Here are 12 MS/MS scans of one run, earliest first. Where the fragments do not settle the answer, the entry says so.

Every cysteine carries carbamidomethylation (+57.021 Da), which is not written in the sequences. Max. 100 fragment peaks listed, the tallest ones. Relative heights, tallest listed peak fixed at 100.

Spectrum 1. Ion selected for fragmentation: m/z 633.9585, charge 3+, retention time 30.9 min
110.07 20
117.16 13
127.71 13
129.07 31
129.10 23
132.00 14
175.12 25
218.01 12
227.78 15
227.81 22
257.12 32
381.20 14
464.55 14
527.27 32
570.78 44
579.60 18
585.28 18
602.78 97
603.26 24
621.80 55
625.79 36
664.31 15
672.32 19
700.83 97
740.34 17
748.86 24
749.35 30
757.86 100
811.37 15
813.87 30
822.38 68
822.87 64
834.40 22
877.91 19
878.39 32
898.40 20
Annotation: 175.12 -> y1 +R | 527.27 -> y5 | 621.80 -> y12^2 | 672.32 -> y13^2 +T | 700.83 -> y14^2 +G | 757.86 -> y15^2 +N | 822.38 -> y16^2 +E | 129.07 -> b2 +GA | 257.12 -> b3 +Q | 749.35 -> y15-17^2 | 813.87 -> y16-17^2 | 110.07 -> immonium H
Assignment: GAQENGTGQATSRN[Deamidated]GHSAR - good, 85%
Order not fixed by the main ion series: G1-A2, G8-N14, G15-A18

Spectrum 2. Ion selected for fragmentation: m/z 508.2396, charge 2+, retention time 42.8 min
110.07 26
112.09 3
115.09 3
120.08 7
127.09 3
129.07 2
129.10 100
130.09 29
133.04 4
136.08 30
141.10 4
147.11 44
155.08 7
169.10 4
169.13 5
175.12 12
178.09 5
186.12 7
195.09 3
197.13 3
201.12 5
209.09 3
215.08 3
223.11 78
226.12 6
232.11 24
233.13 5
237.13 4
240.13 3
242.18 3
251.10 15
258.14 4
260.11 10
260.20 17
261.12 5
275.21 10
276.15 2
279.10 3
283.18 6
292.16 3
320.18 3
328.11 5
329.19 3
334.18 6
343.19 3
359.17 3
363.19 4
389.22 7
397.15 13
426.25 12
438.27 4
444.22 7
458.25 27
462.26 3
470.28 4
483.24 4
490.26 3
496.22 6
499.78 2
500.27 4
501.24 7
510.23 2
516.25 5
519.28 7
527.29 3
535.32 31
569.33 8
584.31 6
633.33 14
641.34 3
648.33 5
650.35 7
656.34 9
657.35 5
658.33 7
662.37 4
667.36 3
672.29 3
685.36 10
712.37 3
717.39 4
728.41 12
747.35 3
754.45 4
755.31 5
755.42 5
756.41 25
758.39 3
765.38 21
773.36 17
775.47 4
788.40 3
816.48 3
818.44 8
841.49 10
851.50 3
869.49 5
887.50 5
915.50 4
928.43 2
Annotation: 147.11 -> y1 +K | 275.21 -> y2 +K | 438.27 -> y3 +Y | 535.32 -> y4 +P | 650.35 -> y5 +D | 765.38 -> y6 +D | 928.43 -> y7 +Y | 251.10 -> b2 +SY | 129.10 -> y1-18 | 130.09 -> y1-17 | 633.33 -> y5-17 | 223.11 -> a2 | 328.11 -> internal DDP | 389.22 -> internal PYK | 136.08 -> immonium Y
Assignment: SYDDPYKK - firm, 99%
Order not fixed by the main ion series: none

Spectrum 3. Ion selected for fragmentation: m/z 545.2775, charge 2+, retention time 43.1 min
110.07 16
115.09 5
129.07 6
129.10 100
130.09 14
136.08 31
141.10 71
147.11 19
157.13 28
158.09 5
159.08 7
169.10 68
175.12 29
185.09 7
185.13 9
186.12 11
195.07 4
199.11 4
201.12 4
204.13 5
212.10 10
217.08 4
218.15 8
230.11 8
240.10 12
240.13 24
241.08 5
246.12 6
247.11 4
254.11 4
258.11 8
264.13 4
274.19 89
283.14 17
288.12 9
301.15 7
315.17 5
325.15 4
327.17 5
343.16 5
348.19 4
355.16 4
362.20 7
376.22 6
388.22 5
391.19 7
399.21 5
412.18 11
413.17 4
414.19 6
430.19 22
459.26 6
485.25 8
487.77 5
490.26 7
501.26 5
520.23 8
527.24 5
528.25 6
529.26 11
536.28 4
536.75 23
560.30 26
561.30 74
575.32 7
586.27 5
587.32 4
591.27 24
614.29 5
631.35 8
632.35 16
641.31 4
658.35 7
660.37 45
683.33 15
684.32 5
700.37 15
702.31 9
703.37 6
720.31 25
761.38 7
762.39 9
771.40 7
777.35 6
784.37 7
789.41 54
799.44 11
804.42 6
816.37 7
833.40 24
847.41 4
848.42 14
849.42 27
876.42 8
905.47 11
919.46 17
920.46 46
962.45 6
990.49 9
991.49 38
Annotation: 175.12 -> y1 +R | 274.19 -> y2 +V | 490.26 -> y4 +TD | 561.30 -> y5 +A | 660.37 -> y6 +V | 789.41 -> y7 +E | 459.26 -> y8^2 +K | 487.77 -> y9^2 +G | 301.15 -> b3 +N[Deamidated]GK | 430.19 -> b4 +E | 529.26 -> b5 +V | 816.37 -> b8 +ATD | 158.09 -> y1-17 | 771.40 -> y7-18 | 283.14 -> b3-18 | 412.18 -> b4-18 | 413.17 -> b4-17 | 683.33 -> b7-18 | 684.32 -> b7-17 | 288.12 -> internal ATD | 315.17 -> internal GKE
Assignment: N[Deamidated]GKEVATDVR - firm, 99%
Order not fixed by the main ion series: T7-D8

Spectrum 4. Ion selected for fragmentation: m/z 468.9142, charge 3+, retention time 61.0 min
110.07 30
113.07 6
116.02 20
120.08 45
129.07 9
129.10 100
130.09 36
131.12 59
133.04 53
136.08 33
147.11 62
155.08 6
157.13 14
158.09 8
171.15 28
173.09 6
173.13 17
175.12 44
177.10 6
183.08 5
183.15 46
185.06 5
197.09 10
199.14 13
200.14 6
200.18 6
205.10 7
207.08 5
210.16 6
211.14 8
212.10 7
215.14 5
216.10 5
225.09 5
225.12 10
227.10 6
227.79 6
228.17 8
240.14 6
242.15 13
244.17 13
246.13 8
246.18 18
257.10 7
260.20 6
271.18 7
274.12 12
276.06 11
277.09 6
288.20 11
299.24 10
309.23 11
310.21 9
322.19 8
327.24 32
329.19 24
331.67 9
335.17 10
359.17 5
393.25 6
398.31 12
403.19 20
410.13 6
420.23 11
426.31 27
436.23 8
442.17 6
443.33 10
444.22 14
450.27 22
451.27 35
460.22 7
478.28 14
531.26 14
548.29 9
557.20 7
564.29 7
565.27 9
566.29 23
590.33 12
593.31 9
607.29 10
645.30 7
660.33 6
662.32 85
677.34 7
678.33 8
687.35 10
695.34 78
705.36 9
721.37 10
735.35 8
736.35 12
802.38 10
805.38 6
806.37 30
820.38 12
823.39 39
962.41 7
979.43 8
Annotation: 147.11 -> y1 +K | 246.18 -> y2 +V | 393.25 -> y3 +F | 450.27 -> y4 +G | 590.33 -> y6 +GT[Dehydrated] | 979.43 -> y9 +CDN | 228.17 -> b2 +KV | 327.24 -> b3 +V | 426.31 -> b4 +V | 129.10 -> y1-18 | 130.09 -> y1-17 | 687.35 -> y7-17 | 802.38 -> y8-17 | 962.41 -> y9-17 | 210.16 -> b2-18 | 211.14 -> b2-17 | 309.23 -> b3-18 | 310.21 -> b3-17 | 200.18 -> a2 | 299.24 -> a3 | 398.31 -> a4 | 359.17 -> internal VVC | 120.08 -> immonium F | 133.04 -> immonium C(cam)
Assignment: KVVVCDNGT[Dehydrated]GFVK - fair, 70%; alternatively KVVVCD[Dehydrated]NGTGFVK - speculative, 15%

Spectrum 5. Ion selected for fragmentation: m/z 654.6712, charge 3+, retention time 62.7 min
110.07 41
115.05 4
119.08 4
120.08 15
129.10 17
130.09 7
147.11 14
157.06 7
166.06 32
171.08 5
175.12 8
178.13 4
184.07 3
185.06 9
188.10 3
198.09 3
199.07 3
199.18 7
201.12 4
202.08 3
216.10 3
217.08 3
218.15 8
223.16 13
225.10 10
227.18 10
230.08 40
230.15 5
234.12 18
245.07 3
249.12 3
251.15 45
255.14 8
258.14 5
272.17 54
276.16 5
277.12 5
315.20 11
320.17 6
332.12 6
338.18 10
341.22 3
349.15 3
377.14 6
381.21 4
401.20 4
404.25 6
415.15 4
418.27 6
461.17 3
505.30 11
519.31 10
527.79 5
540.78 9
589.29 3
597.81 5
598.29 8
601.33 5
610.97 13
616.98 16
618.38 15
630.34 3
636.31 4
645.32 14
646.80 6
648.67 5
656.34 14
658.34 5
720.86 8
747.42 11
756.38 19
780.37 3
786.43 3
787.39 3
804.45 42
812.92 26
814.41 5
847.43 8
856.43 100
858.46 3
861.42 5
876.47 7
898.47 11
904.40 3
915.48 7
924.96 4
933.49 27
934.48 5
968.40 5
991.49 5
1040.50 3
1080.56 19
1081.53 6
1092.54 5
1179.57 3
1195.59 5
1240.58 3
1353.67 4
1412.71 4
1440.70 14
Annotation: 175.12 -> y1 +R | 272.17 -> y2 +P | 601.33 -> y5 +ISE | 898.47 -> y8 +PAE | 527.79 -> y9^2 +R | 656.34 -> y12^2 +GAE | 1440.70 -> y13 +E | 720.86 -> y13^2 | 756.38 -> y14^2 +A | 812.92 -> y15^2 +L | 856.43 -> y16^2 +S | 924.96 -> y17^2 +H | 616.98 -> y17^3 | 251.15 -> b2 +IH | 338.18 -> b3 +S | 255.14 -> y2-17 | 847.43 -> y16-18^2 | 320.17 -> b3-18 | 223.16 -> a2 | 648.67 -> precursor-18^3 | 401.20 -> internal SLAE | 110.07 -> immonium H
Assignment: IHSLAEGAERPAEISEPR - firm, 99%
Order not fixed by the main ion series: G7-E9, P11-E13, I14-E16

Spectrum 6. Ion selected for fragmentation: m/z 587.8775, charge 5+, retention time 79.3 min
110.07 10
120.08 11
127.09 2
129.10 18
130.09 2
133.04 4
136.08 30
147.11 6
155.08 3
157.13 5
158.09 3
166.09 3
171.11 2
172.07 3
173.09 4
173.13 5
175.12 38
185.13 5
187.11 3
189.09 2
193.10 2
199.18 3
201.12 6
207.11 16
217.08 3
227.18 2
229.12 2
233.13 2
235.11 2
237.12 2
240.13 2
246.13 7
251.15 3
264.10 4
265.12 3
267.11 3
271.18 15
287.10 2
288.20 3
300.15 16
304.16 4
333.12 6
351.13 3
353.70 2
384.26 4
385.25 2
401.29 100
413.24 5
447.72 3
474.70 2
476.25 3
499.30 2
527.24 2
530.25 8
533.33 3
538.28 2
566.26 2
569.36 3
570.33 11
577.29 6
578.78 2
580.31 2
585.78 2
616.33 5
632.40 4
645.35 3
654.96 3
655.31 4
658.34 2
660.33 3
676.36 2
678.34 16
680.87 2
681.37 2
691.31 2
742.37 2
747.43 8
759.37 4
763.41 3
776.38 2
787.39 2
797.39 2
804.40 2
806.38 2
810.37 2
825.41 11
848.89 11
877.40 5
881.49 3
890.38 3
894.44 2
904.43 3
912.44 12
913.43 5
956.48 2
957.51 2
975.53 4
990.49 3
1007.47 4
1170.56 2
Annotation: 175.12 -> y1 +R | 304.16 -> y2 +E | 530.25 -> y4 +PE | 658.34 -> y5 +K | 787.39 -> y6 +E | 1007.47 -> y8 +GY | 1170.56 -> y9 +Y | 585.78 -> y9^2 | 848.89 -> y14^2 | 566.26 -> y14^3 | 913.43 -> y15^2 +E | 654.96 -> y16^3 +H | 759.37 -> y19^3 +SIL | 172.07 -> b2 +NG | 287.10 -> b3 +D | 158.09 -> y1-17 | 904.43 -> y15-18^2 | 810.37 -> b15-17^2 | 527.24 -> internal PGEDK | 110.07 -> immonium H | 133.04 -> immonium C(cam) | 136.08 -> immonium Y
Assignment: NGDVCISILHEPGEDKYGYEKPEER at M+1 - firm, 99%
Order not fixed by the main ion series: N1-G2, V4-I6, S7-L9, P12-K16, G18-Y19, P22-E23

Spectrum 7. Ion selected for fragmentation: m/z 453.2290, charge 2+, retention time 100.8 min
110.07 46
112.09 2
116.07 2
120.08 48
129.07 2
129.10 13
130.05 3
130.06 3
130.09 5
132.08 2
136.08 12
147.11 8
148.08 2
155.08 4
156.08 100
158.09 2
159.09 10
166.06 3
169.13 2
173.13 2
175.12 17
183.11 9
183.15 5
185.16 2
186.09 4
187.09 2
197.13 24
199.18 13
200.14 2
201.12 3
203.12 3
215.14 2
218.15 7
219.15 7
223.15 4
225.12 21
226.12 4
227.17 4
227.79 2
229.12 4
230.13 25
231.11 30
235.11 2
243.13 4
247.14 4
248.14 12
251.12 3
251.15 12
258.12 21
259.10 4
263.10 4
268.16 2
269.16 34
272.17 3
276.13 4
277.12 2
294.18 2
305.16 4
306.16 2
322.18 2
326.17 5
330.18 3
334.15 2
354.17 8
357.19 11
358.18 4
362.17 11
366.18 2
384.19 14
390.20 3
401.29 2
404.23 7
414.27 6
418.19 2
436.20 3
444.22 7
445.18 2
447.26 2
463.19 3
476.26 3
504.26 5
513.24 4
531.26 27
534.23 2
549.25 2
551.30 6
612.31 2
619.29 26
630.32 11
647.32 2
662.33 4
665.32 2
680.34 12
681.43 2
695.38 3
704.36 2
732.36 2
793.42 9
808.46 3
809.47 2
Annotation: 156.08 -> y1 +H | 269.16 -> y2 +L | 384.19 -> y3 +D | 531.26 -> y4 +F | 630.32 -> y5 +V | 276.13 -> b2 +QF | 251.15 -> y2-18 | 366.18 -> y3-18 | 513.24 -> y4-18 | 612.31 -> y5-18 | 258.12 -> b2-18 | 259.10 -> b2-17 | 357.19 -> b3-18 | 358.18 -> b3-17 | 504.26 -> b4-18 | 619.29 -> b5-18 | 732.36 -> b6-18 | 248.14 -> a2 | 444.22 -> precursor-18^2 | 201.12 -> internal DL-28 | 219.15 -> internal FV-28 | 229.12 -> internal DL | 247.14 -> internal FV | 263.10 -> internal FD | 362.17 -> internal VFD | 110.07 -> immonium H | 120.08 -> immonium F
Assignment: QFVFDLH - tentative, 50%; alternatively QFVFDIH - tentative, 50%

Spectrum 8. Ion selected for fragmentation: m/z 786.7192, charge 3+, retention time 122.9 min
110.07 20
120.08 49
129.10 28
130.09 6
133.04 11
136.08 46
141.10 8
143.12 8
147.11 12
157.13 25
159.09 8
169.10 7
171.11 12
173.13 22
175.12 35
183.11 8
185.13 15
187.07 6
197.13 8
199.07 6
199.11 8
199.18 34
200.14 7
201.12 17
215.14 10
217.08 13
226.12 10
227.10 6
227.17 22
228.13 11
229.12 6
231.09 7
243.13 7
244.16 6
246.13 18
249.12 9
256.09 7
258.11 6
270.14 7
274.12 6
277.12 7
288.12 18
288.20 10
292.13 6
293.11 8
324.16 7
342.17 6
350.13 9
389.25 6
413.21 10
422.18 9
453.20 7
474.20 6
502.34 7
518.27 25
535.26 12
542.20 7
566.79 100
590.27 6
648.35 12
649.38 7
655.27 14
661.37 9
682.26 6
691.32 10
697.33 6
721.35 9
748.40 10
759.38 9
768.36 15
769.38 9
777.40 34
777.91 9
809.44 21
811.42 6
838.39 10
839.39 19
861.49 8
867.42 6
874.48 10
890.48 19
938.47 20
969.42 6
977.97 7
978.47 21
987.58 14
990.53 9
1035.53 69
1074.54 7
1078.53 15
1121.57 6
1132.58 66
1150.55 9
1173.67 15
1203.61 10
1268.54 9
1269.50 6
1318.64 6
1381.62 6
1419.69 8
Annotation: 175.12 -> y1 +R | 288.20 -> y2 +L | 389.25 -> y3 +T | 502.34 -> y4 +L | 809.44 -> y6 +CF | 1035.53 -> y8 +PE | 518.27 -> y8^2 | 1132.58 -> y9 +P | 566.79 -> y9^2 | 1203.61 -> y10 +A | 1318.64 -> y11 +D | 185.13 -> b2 +AL | 697.33 -> b6 | 768.36 -> b7 +A | 839.39 -> b8 +A | 938.47 -> b9 +V | 1419.69 -> b14 | 157.13 -> a2 | 141.10 -> internal AP-28 | 143.12 -> internal AV-28 | 169.10 -> internal AP | 171.11 -> internal AV | 173.13 -> internal VT-28 | 183.11 -> internal VT-18 | 187.07 -> internal EG | 197.13 -> internal LT-18 | 199.07 -> internal TD-18 | 199.11 -> internal PE-28 | 201.12 -> internal VT | 215.14 -> internal LT | 217.08 -> internal TD | 227.10 -> internal PE | 288.12 -> internal TDA | 292.13 -> internal GYA | 293.11 -> internal YE | 324.16 -> internal PPE | 350.13 -> internal YEG | 120.08 -> immonium F | 133.04 -> immonium C(cam) | 136.08 -> immonium Y
Assignment: ALYEGYAAVTDAPPECFLTLR at M+1 - firm, 99%
Order not fixed by the main ion series: A1-L2, Y3-Y6, C16-F17

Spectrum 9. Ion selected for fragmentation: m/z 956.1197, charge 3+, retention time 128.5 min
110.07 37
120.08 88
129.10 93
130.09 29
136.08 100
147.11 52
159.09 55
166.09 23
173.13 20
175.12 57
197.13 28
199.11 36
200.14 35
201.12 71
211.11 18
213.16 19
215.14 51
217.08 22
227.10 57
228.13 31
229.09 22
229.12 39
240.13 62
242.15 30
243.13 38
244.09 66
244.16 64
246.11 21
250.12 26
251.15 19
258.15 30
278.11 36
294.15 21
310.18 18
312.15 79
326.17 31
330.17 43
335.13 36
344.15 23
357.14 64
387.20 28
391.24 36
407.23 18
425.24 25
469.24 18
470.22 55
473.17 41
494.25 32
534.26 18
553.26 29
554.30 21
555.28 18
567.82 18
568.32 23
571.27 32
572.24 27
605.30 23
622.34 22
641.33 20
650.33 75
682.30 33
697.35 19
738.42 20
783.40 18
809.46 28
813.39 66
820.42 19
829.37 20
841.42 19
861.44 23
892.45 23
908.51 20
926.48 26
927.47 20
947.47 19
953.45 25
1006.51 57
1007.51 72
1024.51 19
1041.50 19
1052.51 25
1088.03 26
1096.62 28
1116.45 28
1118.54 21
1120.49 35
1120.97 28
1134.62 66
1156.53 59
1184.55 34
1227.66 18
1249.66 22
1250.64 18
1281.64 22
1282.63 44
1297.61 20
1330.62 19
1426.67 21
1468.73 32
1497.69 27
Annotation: 147.11 -> y1 +K | 244.16 -> y2 +P | 391.24 -> y3 +F | 554.30 -> y4 +Y | 738.42 -> y6 +AL | 809.46 -> y7 +A | 1134.62 -> y10 +PEV | 567.82 -> y10^2 | 1249.66 -> y11 +D | 251.15 -> b2 +HL | 650.33 -> b7 | 813.39 -> b8 +Y | 926.48 -> b9 +L | 1041.50 -> b10 +D | 1156.53 -> b11 +D | 129.10 -> y1-18 | 130.09 -> y1-17 | 622.34 -> a7 | 242.15 -> internal LGA | 244.09 -> internal GAD | 312.15 -> internal DLT-18 | 326.17 -> internal PEV | 330.17 -> internal DLT | 344.15 -> internal LDD | 473.17 -> internal MDPE | 110.07 -> immonium H | 120.08 -> immonium F | 136.08 -> immonium Y | 568.32 -> y10^2 M+1
Assignment: HLGADGVYLDDLTDMDPEVAALYFPK at M+1 - firm, 99%
Order not fixed by the main ion series: H1-L2, G3-V7, L12-M15, P17-V19, A21-L22

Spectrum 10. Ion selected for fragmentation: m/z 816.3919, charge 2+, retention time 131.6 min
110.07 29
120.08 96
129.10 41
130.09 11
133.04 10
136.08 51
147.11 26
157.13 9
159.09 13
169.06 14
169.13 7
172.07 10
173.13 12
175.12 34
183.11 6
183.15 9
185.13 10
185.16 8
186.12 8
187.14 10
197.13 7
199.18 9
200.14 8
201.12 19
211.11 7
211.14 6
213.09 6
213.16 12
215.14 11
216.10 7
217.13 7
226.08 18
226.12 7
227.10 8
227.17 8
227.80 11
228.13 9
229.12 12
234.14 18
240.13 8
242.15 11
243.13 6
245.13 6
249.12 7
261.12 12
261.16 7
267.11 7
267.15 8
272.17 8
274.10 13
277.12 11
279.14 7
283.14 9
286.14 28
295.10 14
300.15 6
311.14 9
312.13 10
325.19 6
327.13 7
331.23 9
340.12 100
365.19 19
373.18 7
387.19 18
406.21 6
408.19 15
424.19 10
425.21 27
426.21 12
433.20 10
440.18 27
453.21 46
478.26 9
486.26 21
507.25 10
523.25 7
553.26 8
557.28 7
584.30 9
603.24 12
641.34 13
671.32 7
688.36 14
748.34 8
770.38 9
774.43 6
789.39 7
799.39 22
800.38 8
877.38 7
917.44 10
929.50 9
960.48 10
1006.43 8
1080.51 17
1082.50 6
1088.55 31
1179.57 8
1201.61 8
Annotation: 147.11 -> y1 +K | 234.14 -> y2 +S | 365.19 -> y3 +M | 478.26 -> y4 +I | 641.34 -> y5 +Y | 770.38 -> y6 +E | 917.44 -> y7 +F | 1080.51 -> y8 +Y | 1179.57 -> y9 +V | 169.06 -> b2 +AN[Ammonia-loss] | 226.08 -> b3 +G | 340.12 -> b4 +N | 453.21 -> b5 +L | 129.10 -> y1-18 | 130.09 -> y1-17 | 312.13 -> a4 | 425.21 -> a5 | 440.18 -> internal YFE | 553.26 -> internal FEYI | 120.08 -> immonium F | 136.08 -> immonium Y
Assignment: AN[Ammonia-loss]GNLVYFEYIMSK - fair, 70%

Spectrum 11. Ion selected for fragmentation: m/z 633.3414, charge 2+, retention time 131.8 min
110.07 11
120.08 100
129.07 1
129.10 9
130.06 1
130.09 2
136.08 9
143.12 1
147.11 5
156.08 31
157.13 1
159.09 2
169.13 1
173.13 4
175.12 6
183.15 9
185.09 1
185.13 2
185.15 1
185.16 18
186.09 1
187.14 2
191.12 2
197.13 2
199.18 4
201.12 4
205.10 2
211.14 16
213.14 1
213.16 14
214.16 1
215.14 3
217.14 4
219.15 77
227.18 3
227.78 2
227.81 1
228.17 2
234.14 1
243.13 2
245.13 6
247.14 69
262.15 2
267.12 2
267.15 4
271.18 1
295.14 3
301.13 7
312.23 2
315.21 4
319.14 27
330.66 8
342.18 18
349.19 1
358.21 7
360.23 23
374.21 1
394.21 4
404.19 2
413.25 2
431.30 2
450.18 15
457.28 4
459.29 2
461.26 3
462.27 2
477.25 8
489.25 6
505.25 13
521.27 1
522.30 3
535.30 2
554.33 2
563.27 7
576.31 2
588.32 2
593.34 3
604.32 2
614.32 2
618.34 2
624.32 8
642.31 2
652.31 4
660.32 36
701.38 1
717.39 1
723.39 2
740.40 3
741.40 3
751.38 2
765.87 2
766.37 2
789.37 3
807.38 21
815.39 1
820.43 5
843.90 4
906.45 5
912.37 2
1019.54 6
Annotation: 156.08 -> y1 +H | 319.14 -> y2 +Y | 450.18 -> y3 +M | 563.27 -> y4 +L | 660.32 -> y5 +P | 330.66 -> y5^2 | 807.38 -> y6 +F | 404.19 -> y6^2 | 906.45 -> y7 +V | 1019.54 -> y8 +L | 247.14 -> b2 +FV | 360.23 -> b3 +L | 459.29 -> b4 +V | 301.13 -> y2-18 | 219.15 -> a2 | 431.30 -> a4 | 183.15 -> internal PL-28 | 185.16 -> internal VL-28 | 211.14 -> internal PL | 213.16 -> internal VL | 217.14 -> internal FP-28 | 245.13 -> internal FP | 312.23 -> internal VLV | 342.18 -> internal PLM | 358.21 -> internal FPL | 457.28 -> internal LVFP | 489.25 -> internal FPLM | 505.25 -> internal PLMY | 110.07 -> immonium H | 120.08 -> immonium F | 136.08 -> immonium Y
Assignment: FVLVFPLMYH - firm, 99%
Order not fixed by the main ion series: F1-V2

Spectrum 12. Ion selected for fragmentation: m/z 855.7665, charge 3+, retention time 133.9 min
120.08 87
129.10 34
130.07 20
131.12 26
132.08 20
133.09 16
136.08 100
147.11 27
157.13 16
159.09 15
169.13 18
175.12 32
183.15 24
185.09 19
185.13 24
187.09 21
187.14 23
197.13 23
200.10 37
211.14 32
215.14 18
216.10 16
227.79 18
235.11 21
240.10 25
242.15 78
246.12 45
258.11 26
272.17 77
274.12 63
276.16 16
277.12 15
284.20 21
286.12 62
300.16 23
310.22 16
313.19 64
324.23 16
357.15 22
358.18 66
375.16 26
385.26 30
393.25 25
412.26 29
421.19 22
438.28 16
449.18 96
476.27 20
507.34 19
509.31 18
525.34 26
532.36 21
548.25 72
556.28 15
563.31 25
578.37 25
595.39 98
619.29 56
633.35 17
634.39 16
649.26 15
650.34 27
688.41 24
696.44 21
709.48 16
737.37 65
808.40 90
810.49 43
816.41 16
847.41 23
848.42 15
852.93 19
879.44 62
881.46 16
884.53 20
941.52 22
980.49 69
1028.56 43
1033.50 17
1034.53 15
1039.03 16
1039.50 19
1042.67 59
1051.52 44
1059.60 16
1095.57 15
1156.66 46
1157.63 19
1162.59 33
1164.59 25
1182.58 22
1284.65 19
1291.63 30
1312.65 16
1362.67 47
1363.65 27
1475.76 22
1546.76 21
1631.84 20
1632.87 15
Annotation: 147.11 -> y1 +K | 633.35 -> y5 | 1162.59 -> y10 | 1291.63 -> y11 +E | 1362.67 -> y12 +A | 1475.76 -> y13 +L | 1546.76 -> y14 +A | 852.93 -> y16^2 +SA | 1039.03 -> y20^2 | 1095.57 -> y21^2 +L | 274.12 -> b2 +SW | 375.16 -> b3 +T | 129.10 -> y1-18 | 357.15 -> b3-18 | 246.12 -> a2 | 159.09 -> immonium W
Assignment: SWTLADSVSAALAESAEELGSWRK at M+1 - good, 90%
Order not fixed by the main ion series: S1-W2, A5-V8, S9-A10, S15-L19, G20-R23

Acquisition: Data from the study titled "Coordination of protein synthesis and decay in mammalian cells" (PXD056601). Organism(s): Mus musculus. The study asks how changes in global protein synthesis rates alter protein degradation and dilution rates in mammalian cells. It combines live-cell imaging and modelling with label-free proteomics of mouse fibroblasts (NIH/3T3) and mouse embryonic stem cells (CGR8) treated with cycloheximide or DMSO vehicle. The protease used was trypsin. Acquisition: HCD on Orbitrap Exploris 480.